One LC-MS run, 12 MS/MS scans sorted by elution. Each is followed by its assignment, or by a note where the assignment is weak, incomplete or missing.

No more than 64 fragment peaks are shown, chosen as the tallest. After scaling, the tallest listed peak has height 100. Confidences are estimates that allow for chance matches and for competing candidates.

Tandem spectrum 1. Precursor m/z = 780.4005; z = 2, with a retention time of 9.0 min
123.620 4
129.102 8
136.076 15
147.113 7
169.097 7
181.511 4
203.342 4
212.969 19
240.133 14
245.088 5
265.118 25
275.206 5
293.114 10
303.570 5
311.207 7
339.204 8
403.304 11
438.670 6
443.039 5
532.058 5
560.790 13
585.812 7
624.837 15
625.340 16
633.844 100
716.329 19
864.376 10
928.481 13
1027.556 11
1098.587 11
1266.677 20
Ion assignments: y1-H2O (129.102), Y immonium (136.076), y1 (147.113), int(PA) (169.097), int(PAA) (240.133), a2 (265.118), y2 (275.206), b2 (293.114), int(PAAV) (339.204), y3 (403.304), y12-H2O^2+ (624.837), y12-NH3^2+ (625.340), y12^2+ (633.844), y8 (928.481), y9 (1027.556), y10 (1098.587), y12 (1266.677)
Suggested sequence: YEPAAVSEHGDKKK as its M+1 isotope [very strong, 99%]

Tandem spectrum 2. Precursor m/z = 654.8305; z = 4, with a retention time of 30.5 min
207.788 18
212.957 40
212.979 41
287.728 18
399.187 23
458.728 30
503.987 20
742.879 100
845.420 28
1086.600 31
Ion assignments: int(PATE) (399.187), b8^2+ (458.728), y14^2+ (742.879), b7 (845.420), y10 (1086.600)
Suggested sequence: IRDM[Oxidation]IAEASQPATEPSKEDAALQK as its M+1 isotope [weak, 60%] or something else [weak, 40%]

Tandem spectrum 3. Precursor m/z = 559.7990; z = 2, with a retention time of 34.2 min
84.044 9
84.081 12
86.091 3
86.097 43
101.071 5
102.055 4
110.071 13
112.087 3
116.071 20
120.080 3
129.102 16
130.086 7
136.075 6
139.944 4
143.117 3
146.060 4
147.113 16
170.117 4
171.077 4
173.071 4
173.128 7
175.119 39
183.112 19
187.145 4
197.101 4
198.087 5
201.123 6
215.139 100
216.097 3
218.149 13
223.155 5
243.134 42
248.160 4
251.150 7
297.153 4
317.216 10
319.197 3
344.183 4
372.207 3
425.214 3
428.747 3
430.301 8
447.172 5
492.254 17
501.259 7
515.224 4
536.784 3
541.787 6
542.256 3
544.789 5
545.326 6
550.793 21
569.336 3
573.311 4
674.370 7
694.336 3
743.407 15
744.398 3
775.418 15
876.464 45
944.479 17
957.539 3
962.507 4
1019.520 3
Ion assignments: E-H2O immonium (84.044), K-NH3 immonium (84.081), L/I immonium (86.097), E immonium (102.055), y1-H2O (129.102), y1-NH3 (130.086), y1 (147.113), y2-NH3 (201.123), a2 (215.139), y2 (218.149), b2 (243.134), y3 (317.216), b3 (344.183), y4 (430.301), int(TTED) (447.172), y9-H2O^2+ (501.259), y5 (545.326), precursor-H2O^2+ (550.793), y6 (674.370), y7 (775.418), y8 (876.464), y9 (1019.520)
Suggested sequence: VE[Methyl]TTEDLVAK [strong, 90%]

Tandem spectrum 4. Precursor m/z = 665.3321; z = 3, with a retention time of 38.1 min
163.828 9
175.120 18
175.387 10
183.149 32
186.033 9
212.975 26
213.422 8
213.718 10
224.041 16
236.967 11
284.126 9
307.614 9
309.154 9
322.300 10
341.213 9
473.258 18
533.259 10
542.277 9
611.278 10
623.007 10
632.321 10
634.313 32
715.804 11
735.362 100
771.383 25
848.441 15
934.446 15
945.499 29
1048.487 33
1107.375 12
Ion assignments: y1 (175.120), y5-NH3^2+ (309.154), y8^2+ (473.258), y4 (533.259), b4 (542.277), y5 (634.313), y6 (735.362), b7 (771.383), y7 (848.441), b8 (934.446), y8 (945.499), b9 (1048.487)
Suggested sequence: YQHLSAAYNPITTETQR as its M+1 isotope [very strong, 99%]

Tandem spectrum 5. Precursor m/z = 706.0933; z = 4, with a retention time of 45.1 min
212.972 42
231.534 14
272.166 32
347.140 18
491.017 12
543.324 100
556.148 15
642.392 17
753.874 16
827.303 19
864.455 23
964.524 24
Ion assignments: y5^2+ (272.166), y5 (543.324), y6 (642.392), b10 (827.303)
Suggested sequence: GPGEGAGEGDPVGGRDPGSGSGGASLVPAVTR as its M+1 isotope [weak, 60%] or something else [weak, 40%]

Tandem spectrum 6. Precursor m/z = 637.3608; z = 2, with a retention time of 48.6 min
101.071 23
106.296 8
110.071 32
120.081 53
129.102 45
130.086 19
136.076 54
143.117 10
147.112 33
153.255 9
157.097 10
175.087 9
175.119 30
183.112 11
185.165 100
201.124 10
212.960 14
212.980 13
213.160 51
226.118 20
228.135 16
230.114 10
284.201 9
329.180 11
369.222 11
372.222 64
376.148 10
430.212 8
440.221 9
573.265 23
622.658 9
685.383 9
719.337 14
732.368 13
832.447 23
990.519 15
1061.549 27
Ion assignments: Q immonium (101.071), F immonium (120.081), y1-H2O (129.102), y1-NH3 (130.086), y1 (147.112), a2 (185.165), b2 (213.160), int(PQ) (226.118), int(ASA) (230.114), b3 (284.201), y3 (372.222), y6 (685.383), y7 (832.447), y9 (990.519), y10 (1061.549)
Suggested sequence: VIASAFAQ[Deamidated]IPQK [strong, 95%]

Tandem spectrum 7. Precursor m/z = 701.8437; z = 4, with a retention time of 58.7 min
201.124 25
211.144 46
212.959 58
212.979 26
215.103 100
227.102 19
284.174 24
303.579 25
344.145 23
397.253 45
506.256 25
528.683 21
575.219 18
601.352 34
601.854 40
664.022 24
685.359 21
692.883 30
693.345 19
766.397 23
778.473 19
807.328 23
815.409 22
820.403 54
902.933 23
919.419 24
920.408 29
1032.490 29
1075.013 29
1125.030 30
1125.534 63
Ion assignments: b2 (215.103), y2 (284.174), b3 (344.145), y3 (397.253), y21^3+ (820.403), y15^2+ (902.933), y19^2+ (1125.030), y19^2+ M+1 (1125.534)
Suggested sequence: DVEPLTTLEFSEKEDHFTATDIHK as its M+2 isotope [strong, 90%]

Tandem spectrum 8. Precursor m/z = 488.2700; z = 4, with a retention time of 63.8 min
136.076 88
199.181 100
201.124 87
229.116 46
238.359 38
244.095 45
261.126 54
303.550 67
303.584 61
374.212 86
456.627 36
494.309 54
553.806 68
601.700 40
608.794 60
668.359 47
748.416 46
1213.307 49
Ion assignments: Y immonium (136.076), b2 (261.126), b3 (374.212), y4 (494.309), y9^2+ (553.806)
Suggested sequence: M[Oxidation]LLLQDLSSYKFPHLK as its M+1 isotope [strong, 85%] or something else [very weak, 15%]

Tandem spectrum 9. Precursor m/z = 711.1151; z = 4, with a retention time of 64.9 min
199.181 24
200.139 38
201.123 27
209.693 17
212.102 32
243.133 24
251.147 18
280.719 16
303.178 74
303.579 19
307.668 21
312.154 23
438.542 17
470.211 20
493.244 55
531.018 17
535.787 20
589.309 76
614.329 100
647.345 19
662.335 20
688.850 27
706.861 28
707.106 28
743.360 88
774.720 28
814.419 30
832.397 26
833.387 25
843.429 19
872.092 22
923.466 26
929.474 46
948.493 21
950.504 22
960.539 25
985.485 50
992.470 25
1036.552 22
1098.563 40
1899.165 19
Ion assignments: y2 (303.178), y5^2+ (307.668), int(PVD) (312.154), b9^2+ (493.244), b5 (589.309), y5 (614.329), precursor-NH3^4+ (706.861), precursor-NH3^4+ M+1 (707.106), y6 (743.360), b7 (814.419), y8 (929.474), b18-NH3^2+ (948.493), b9 (985.485), b10 (1098.563)
Suggested sequence: DRAVFPQNGLVVSSVDVQ[Deamidated]SVEPVDQR [weak, 50%] or DRAVFPQNGLVVSSVDVQSVEPVDQR as its M+1 isotope [weak, 40%]

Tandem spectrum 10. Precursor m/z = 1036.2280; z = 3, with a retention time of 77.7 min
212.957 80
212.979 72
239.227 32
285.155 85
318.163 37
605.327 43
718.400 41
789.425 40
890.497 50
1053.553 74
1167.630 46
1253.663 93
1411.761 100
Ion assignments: b3 (285.155), y5 (605.327), y6 (718.400), y8 (890.497), y9 (1053.553), y11 (1253.663)
Suggested sequence: NGIPSNRIILGGFSQGGALSLYTALTTQQK as its M+1 isotope [weak, 50%] or NGIPSN[Deamidated]RIILGGFSQGGALSLYTALTTQQK [very weak, 5%] or something else [weak, 45%]

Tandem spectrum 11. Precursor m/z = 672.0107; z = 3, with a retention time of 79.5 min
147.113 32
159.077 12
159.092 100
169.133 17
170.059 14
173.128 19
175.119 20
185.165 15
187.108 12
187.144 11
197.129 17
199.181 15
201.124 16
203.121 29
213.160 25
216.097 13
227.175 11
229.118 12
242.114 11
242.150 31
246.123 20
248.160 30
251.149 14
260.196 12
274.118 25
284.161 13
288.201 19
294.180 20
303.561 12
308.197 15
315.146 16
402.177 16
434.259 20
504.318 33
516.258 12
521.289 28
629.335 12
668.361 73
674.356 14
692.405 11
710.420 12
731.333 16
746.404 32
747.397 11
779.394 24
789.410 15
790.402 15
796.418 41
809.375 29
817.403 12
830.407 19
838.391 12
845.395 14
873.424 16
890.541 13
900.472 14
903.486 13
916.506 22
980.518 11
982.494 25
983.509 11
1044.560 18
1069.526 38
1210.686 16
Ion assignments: y1 (147.113), W immonium (159.092), a2 (246.123), y2 (248.160), b2 (274.118), b3 (402.177), y4 (434.259), y5 (521.289), y6 (668.361), b6 (731.333), y7-NH3 (779.394), y7 (796.418), b7 (830.407), y8 (982.494), y9 (1069.526)
Suggested sequence: WSQLSEVLSWQFSSVTK as its M+2 isotope [very strong, 99%]

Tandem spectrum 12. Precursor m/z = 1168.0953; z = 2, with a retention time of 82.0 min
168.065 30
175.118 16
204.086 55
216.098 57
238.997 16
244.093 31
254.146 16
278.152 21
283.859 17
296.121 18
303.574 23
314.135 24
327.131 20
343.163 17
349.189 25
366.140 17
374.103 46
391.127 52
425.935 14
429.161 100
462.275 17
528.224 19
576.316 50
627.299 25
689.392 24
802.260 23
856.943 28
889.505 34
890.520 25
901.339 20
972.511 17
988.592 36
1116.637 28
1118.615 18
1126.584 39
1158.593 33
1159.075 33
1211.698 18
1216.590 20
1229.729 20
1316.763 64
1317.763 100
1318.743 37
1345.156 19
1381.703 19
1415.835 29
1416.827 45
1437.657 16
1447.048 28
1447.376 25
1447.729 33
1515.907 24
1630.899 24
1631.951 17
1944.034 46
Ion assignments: a2 (216.098), b2 (244.093), y2 (278.152), int(PSE-H2O) (296.121), int(PSE) (314.135), b3-CH4SO (327.131), y3 (349.189), b3-NH3 (374.103), b3 (391.127), int(PSED) (429.161), y4 (462.275), y5 (576.316), int(PSEDVV) (627.299), y6 (689.392), b7-NH3 (802.260), y8 (889.505), b8-NH3 (901.339), y9 (988.592), y10 (1116.637), precursor-NH3^2+ (1158.593), y11-H2O (1211.698), y11 (1229.729), y12 (1316.763), y12 M+1 (1317.763), y13 (1415.835), y13 M+1 (1416.827)
Suggested sequence: QDM[Oxidation]PSEDVVSLQVSLINLAMK as its M+2 isotope [very strong, 98%]

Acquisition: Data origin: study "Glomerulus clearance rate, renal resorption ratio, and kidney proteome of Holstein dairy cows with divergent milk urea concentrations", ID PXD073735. Organism of origin: Bos taurus. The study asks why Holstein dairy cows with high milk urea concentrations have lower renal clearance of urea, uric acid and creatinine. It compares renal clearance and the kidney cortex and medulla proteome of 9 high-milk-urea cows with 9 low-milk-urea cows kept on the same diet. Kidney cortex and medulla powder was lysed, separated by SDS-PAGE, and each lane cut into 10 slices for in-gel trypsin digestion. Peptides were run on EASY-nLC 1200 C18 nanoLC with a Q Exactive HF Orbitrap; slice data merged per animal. Recorded for this sample: strain: German Holstein; material: kidney cortex and medulla; medium: total mixed ration, 15% crude protein. Digestion enzyme: trypsin. Mass spectrometer: Q Exactive HF.